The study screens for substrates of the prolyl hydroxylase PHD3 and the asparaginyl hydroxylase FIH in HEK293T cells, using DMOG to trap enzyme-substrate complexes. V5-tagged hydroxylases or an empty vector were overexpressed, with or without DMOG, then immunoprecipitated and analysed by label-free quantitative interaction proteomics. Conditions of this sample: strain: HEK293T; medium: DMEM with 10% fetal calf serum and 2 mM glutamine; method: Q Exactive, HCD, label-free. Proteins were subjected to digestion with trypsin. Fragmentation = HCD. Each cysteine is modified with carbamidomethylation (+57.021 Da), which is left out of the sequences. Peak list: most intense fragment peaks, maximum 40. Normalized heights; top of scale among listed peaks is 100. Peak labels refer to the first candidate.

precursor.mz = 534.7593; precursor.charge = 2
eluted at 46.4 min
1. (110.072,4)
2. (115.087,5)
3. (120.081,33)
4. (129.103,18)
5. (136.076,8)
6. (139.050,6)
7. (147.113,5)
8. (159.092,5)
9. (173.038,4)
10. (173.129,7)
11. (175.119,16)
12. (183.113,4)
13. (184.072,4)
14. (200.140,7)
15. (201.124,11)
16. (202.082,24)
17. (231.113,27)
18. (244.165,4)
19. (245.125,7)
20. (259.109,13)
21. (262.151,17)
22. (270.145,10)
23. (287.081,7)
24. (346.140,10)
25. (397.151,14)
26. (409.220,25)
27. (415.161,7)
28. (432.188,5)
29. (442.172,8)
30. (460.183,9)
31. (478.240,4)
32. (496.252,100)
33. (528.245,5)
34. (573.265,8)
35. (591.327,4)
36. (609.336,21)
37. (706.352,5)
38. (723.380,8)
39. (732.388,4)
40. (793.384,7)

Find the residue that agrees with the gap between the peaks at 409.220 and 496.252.
The residue mass of serine (S) is 87.032, which matches the gap of 87.032.

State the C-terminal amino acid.
The residue is arginine (R).

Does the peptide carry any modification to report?
Yes, specifically cyclisation to pyroglutamate on the N-terminus.

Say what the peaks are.
175.119 y1, 262.151 y2, 409.220 y3, 496.252 y4, 609.336 y5, 723.380 y6, 259.109 b2, 346.140 b3, 460.183 b4, 573.265 b5, 245.125 y2-NH3, 478.240 y4-H2O, 591.327 y5-H2O, 706.352 y6-NH3, 793.384 y7-NH3, 442.172 b4-H2O, 231.113 a2, 432.188 a4, 173.129 internal IS-CO, 183.113 internal IS-H2O, 184.072 internal SN-H2O, 201.124 internal IS, 202.082 internal SN, 120.081 imm F

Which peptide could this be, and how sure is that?
1. [Gln->pyro-Glu]-QFSNISFSR: 0.99

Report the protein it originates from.
Trinucleotide repeat-containing gene 6A protein (TNRC6A, Q8NDV7), residues 1207 to 1215.